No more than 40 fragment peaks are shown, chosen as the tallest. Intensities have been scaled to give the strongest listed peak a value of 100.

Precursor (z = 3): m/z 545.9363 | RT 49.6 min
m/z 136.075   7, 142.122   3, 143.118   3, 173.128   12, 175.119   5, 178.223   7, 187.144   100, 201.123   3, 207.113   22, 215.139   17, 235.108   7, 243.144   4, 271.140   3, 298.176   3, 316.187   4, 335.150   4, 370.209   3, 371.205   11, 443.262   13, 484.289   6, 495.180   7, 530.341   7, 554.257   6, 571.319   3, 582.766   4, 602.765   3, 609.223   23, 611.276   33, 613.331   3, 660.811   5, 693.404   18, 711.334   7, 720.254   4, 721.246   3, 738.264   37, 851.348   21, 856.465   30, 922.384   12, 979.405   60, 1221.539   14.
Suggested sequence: TITVK[+114.0429]GAIENC[+57.0215]C[+57.0215]R, very high
Mods: a diglycine remnant of ubiquitin on K5, carbamidomethylation on C11 and carbamidomethylation on C12
Molecular formula: C65H114N22O23S2
Theoretical neutral mass: 1634.7869 Da
Error: +0.1 ppm
Bond coverage: 11 of 12
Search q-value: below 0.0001
Protein's organism: Homo sapiens
Precursor neutral mass: 1634.787 Da
Residues whose order the peaks leave open: T1-I2
Ion assignments:
m/z 136.075   7 "none", 142.122   3 "none", 143.118   3 "none", 173.128   12 "int TV-CO", 175.119   5 "y1", 178.223   7 "none", 187.144   100 "a2", 201.123   3 "int TV", 207.113   22 "none", 215.139   17 "b2", 235.108   7 "none", 243.144   4 "none", 271.140   3 "none", 298.176   3 "b3-H2O", 316.187   4 "b3", 335.150   4 "y2", 370.209   3 "none", 371.205   11 "int K[+114.0429]GA", 443.262   13 "int TVK[+114.0429]", 484.289   6 "int K[+114.0429]GAI", 495.180   7 "y3", 530.341   7 "none", 554.257   6 "none", 571.319   3 "b10++", 582.766   4 "none", 602.765   3 "y9-NH3++", 609.223   23 "y4", 611.276   33 "y9++", 613.331   3 "none", 660.811   5 "y10++", 693.404   18 "none", 711.334   7 "y11++", 720.254   4 "y5-H2O", 721.246   3 "none", 738.264   37 "y5", 851.348   21 "y6", 856.465   30 "none", 922.384   12 "y7", 979.405   60 "y8", 1221.539   14 "y9".

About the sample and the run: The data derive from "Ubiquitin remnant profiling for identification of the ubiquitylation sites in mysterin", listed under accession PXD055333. Sample: Homo sapiens. Experimental condition: strain: HEK293T; material: cells; genotype: mysterin RING finger mutant (H4014N) overexpression; extract: K-ε-GG ubiquitin remnant peptide enrichment. The enzyme used for digestion was trypsin. The mass spectrometer used was Orbitrap Fusion Lumos, with HCD as the fragmentation method.